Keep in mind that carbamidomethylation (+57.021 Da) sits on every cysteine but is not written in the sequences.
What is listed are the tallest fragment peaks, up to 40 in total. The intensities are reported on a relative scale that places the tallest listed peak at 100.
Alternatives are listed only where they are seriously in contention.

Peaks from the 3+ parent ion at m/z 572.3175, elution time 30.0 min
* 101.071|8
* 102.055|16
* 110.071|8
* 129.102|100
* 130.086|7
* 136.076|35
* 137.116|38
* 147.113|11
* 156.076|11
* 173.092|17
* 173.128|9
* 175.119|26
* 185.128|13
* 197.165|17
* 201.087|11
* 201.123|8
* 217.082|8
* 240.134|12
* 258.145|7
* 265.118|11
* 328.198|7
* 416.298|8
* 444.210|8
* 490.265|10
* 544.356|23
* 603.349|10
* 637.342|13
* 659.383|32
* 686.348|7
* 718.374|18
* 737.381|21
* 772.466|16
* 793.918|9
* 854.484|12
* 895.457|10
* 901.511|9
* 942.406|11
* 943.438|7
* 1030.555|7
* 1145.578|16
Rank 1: KIAEKDEEIDQLKR (50%) or KIAEKDEELDQLKR (50%)
Fragment ions (best match): y5 659.38, y1 175.12, y4 544.36, y12^2 737.38, y9 1145.58, y6 772.47, imm(E) 102.06, y10^2 637.34, y7 901.51, y13^2 793.92, imm(Q) 101.07, int(AEKD) 444.21, y3 416.30, y8 1030.56

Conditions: In terms of species, the sample is from Homo sapiens. Deep proteomic profiling of 40 formalin-fixed paraffin-embedded breast tumours of three subtypes (oestrogen/progesterone receptor positive, Her2 positive and triple negative) to find subtype-specific protein networks and a predictive protein signature. Each tumour was spiked with a heavy-labelled super-SILAC mix of breast cell lines and fractionated into about six peptide fractions. The super-SILAC mix was also run alone. Sample details: material: breast tumour tissue (FFPE) spiked with super-SILAC mix. Digestion of the proteins employed trypsin. The method of fragmentation was HCD.